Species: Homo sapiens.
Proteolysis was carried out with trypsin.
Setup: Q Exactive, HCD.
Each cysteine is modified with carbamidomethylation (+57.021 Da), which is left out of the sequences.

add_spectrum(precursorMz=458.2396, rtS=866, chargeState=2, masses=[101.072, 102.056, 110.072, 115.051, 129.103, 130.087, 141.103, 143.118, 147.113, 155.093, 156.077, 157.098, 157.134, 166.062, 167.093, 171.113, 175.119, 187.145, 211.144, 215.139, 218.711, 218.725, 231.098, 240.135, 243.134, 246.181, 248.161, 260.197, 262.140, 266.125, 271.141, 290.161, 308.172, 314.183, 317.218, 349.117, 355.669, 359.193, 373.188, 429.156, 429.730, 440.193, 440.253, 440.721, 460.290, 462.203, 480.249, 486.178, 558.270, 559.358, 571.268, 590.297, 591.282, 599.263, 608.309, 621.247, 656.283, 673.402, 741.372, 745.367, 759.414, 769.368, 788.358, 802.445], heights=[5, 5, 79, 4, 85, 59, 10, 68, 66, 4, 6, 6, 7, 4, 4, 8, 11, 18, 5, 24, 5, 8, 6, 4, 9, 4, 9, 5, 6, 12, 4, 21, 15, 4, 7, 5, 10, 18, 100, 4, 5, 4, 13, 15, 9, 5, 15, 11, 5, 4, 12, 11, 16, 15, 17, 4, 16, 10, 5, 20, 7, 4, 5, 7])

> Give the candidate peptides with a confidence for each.
GLHQM[Dioxidation]GIK, probable, 90%

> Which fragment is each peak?
| m/z | ion |
|---|---|
| 101.072 | imm. Q |
| 110.072 | imm. H |
| 129.103 | y1-H2O |
| 130.087 | y1-NH3 |
| 143.118 | a2 |
| 147.113 | y1 |
| 171.113 | b2 |
| 260.197 | y2 |
| 266.125 | int. HQ |
| 290.161 | b3-H2O |
| 308.172 | b3 |
| 317.218 | y3 |
| 349.117 | int. QM[Dioxidation]G |
| 373.188 | y6++ |
| 429.156 | int. HQM[Dioxidation] |
| 429.730 | y7++ |
| 462.203 | int. QM[Dioxidation]GI |
| 480.249 | y4 |
| 486.178 | int. HQM[Dioxidation]G |
| 571.268 | a5 |
| 591.282 | y5-NH3 |
| 599.263 | b5 |
| 608.309 | y5 |
| 656.283 | b6 |
| 741.372 | a7 |
| 745.367 | y6 |
| 769.368 | b7 |